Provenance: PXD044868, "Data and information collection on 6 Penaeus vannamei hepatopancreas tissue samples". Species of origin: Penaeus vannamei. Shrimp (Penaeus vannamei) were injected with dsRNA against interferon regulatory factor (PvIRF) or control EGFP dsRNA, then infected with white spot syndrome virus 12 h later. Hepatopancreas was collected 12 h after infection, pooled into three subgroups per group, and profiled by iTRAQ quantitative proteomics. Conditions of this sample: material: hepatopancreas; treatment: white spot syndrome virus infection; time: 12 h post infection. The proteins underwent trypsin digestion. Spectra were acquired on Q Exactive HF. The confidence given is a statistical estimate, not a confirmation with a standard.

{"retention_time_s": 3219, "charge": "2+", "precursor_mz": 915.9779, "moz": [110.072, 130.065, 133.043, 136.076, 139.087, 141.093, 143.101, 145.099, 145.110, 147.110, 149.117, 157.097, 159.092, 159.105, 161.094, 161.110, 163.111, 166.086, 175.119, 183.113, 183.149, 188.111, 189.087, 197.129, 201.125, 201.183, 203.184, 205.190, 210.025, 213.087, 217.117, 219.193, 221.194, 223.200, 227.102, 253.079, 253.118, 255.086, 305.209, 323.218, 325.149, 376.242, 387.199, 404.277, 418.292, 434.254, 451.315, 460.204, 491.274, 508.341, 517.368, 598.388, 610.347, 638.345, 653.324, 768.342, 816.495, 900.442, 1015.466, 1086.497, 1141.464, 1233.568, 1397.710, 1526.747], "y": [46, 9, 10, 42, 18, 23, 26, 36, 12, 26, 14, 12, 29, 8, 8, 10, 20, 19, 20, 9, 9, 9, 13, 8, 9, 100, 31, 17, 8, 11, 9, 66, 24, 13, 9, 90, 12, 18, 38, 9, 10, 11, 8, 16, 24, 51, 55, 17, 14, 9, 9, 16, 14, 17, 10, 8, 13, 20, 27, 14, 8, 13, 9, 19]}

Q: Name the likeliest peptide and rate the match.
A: (+304.21)-EGFFDDAFFK(+304.21) (prob. 0.99)

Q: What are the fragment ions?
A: 434.254 = b1; 451.315 = y1; 491.274 = b2; 598.388 = y2; 610.347 = a3; 638.345 = b3; 816.495 = y4; 900.442 = b5; 1015.466 = b6; 1086.497 = b7; 1233.568 = b8; 1397.710 = y9